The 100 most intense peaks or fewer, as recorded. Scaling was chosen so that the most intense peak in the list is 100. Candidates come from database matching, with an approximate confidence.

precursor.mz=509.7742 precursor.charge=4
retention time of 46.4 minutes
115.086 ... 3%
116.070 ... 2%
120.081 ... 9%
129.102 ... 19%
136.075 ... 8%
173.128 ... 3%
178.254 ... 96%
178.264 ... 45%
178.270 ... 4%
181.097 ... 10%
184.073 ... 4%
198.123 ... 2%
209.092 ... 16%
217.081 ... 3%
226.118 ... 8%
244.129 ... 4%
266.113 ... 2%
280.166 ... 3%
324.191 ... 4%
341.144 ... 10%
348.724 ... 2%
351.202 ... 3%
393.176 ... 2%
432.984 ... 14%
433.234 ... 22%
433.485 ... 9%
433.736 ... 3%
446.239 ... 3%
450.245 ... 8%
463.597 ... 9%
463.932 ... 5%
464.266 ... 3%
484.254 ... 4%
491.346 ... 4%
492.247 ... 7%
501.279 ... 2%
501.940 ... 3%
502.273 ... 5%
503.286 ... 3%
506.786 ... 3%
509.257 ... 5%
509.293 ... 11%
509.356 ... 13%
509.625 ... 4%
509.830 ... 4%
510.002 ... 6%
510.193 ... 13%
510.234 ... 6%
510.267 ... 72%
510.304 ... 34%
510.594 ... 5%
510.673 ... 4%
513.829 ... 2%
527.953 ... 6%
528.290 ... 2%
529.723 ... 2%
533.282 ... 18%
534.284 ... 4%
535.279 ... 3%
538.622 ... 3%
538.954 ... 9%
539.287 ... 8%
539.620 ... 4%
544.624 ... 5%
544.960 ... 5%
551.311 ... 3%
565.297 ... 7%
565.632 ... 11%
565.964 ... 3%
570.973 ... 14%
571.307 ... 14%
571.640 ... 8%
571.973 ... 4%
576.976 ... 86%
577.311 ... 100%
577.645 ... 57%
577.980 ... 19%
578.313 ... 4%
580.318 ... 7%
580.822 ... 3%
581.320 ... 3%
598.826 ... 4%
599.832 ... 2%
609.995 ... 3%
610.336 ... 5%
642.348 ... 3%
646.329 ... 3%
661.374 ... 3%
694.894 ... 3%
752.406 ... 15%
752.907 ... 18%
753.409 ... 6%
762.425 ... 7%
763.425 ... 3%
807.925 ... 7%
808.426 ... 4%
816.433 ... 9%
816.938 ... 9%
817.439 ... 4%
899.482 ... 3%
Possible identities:
* (pyro)-QPVPQDTKFIHTKPNRF: almost certain, 99%
Mods: cyclisation to pyroglutamate on the N-terminus
Molecular formula: C94H142N26O25
Theoretical neutral mass: 2035.0639 Da
Intensity explained: 51%
Bond coverage: 11 of 16
Observed mass: 2035.068 Da
Annotation:
y14^3 iso1	577.311
y14^3	576.976
y14^3 iso2	577.645
y14^4 iso1	433.234
y14^3 iso3	577.980
y4	533.282
b13^2 iso1	752.907
b2	209.092
b13^2	752.406
y14^4	432.984
PQD internal	341.144
a2	181.097
imm(F)	120.081
y13^2	816.433
y14^4 iso2	433.485
y11^3	463.597
y13^2 iso1	816.938
y7^2	450.245
y13-NH3^2	807.925
y9^2	580.318
y6	762.425
DTKF internal	492.247
b13^2 iso2	753.409
y11^3 iso1	463.932
y13^3	544.624
b13^3 iso1	502.273
y13^3 iso1	544.960
y13^2 iso2	817.439
y13-NH3^2 iso1	808.426
y4 iso1	534.284
y5	661.374
y9^2 iso1	580.822
y9^2 iso2	581.320
y7	899.482
y11^2	694.894
b13^3	501.940
y6 iso1	763.425
y16^3	642.348
y15^3	609.995
y8^2	506.786
y11^3 iso2	464.266
y14^4 iso3	433.736
a3	280.166

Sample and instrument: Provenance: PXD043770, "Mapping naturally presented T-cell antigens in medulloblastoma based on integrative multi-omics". The sample comes from Homo sapiens. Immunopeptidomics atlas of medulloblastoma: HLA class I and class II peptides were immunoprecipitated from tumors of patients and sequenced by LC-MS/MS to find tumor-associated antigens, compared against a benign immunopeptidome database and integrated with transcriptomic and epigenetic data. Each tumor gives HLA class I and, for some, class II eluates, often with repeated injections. Sample conditions: material: brain tumor tissue; clinical group: medulloblastoma; extract: HLA class II immunoprecipitation (Tü39 and L243). No protease was added before measurement. The measurements used Orbitrap Fusion Lumos as the mass spectrometer and HCD for fragmentation.